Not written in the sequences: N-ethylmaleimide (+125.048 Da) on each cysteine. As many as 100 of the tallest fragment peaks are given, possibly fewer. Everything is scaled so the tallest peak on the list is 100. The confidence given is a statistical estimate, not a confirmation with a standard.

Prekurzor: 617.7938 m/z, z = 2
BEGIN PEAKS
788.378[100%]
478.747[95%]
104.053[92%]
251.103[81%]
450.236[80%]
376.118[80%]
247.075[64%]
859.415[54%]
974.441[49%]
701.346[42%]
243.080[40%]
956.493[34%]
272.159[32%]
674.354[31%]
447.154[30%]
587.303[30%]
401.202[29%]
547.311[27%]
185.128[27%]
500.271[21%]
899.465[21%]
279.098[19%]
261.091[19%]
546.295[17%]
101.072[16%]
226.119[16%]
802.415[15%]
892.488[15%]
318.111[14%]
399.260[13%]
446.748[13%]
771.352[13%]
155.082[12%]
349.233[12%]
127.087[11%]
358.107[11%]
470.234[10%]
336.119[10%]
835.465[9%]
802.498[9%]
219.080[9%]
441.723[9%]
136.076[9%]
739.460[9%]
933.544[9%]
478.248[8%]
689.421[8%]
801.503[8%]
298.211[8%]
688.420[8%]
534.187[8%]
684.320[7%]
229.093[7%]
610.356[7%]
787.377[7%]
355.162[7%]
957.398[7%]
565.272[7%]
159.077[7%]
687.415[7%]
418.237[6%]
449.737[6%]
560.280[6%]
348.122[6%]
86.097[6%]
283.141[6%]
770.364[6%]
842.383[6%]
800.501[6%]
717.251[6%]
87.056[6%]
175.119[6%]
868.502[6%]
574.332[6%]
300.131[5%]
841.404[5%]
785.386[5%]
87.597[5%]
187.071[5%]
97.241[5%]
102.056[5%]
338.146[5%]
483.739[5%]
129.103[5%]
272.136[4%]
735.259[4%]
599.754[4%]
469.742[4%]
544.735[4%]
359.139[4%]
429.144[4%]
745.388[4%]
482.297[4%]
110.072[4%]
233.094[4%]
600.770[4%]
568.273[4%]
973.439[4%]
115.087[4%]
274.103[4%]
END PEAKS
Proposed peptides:
- DYGPQQM(+15.99)TLR(+10.01) [secure]
Modifications: oxidation on M7 and a heavy SILAC label on R10
Molecular formula: C45[13C]6H81N11[15N]4O18S
Theoretical neutral mass: 1233.5687 Da
Intensity explained: 42%
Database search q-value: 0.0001
Protein's organism: Drosophila melanogaster
Ion assignments:
ion	m/z
y8++	478.747
imm(M)	104.053
a2	251.103
y7++	450.236
y8	956.493
y5	674.354
y1	185.128
y7	899.465
b2	279.098
b2-H2O	261.091
y4	546.295
imm(Q)	101.072
y6	802.415
y8-CH4SO	892.488
b3-H2O	318.111
y3	399.260
y8-CH4SO++	446.748
y8-NH3++	470.234
b3	336.119
y7-CH4SO	835.465
y7-NH3++	441.723
imm(Y)	136.076
y2	298.211
y5-CH4SO	610.356
y7-CH4SO++	418.237
y9++	560.280
imm(L/I)	86.097
int(GPQ)	283.141
y6-NH3	785.386
y8-H2O++	469.742
y4-CH4SO	482.297

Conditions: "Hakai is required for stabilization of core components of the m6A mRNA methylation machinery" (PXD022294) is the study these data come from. Taxonomy: Drosophila melanogaster. Conditions of this sample: strain: S2R+; material: cells; silac mix: Hakai knockdown (heavy) vs lacZ control knockdown (light), forward. Protease: trypsin. Note that the data were acquired on Q Exactive Plus with HCD fragmentation.